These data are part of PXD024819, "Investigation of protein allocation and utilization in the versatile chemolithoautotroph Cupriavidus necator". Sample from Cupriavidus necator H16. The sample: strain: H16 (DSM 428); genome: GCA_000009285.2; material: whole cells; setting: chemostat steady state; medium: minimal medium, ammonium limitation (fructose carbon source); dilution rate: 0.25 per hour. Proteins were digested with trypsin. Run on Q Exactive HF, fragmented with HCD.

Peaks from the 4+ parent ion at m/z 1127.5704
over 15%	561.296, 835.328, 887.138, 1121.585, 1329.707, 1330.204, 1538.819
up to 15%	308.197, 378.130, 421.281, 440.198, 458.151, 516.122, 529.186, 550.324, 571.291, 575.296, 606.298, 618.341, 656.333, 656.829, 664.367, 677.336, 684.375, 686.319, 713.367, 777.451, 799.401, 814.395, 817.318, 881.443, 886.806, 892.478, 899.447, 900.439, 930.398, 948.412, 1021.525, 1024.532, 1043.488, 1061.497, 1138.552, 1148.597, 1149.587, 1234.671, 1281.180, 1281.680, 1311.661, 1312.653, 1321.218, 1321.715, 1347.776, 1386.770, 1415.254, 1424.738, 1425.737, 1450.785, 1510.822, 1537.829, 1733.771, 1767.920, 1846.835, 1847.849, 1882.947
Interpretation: no peptide assigned
Measured neutral mass: 4506.252 Da